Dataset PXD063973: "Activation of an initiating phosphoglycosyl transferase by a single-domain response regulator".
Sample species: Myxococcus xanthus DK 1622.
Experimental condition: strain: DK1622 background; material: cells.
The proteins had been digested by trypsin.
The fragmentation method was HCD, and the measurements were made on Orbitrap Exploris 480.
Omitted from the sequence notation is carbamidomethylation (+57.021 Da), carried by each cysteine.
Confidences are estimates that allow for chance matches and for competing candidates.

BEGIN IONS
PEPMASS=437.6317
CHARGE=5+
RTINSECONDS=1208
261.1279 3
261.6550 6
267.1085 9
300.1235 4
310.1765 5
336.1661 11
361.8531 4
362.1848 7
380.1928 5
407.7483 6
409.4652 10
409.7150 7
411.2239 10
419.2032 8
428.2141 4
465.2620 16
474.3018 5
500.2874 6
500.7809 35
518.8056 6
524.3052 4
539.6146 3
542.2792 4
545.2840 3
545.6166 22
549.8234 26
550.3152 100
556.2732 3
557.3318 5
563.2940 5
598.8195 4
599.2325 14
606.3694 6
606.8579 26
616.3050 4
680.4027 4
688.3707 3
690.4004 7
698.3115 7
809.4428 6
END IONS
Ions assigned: 310.1765 y2 +YK, 411.2239 y3 +T, 524.3052 y4 +I, 680.4027 y6 +GV, 809.4428 y7 +E, 518.8056 y9(2+) +VK, 545.6166 y14(3+), 267.1085 b2 +EH, 380.1928 b3 +L, 362.1848 b3-H2O, 419.2032 b4-H2O, 698.3115 int. PDRDDV
Likeliest peptide: EHLGLPDRDDVKEGVITYK
Posterior probability: 0.99
Next best: none
Modifications: none
Elemental formula: C96H154N26O32
Mass error: -0.1 ppm
Explained intensity: 22%
Bond coverage: 9 of 18
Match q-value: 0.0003
Source protein: Phosphomethylpyrimidine synthase (thiC, Q1D4L3)
Location: 492-510
Protein's organism: Myxococcus xanthus
Precursor neutral mass: 2183.122 Da
Residues the ladder does not order: E1-H2, G4-L5, P6-D10, V11-K12, G14-V15, Y18-K19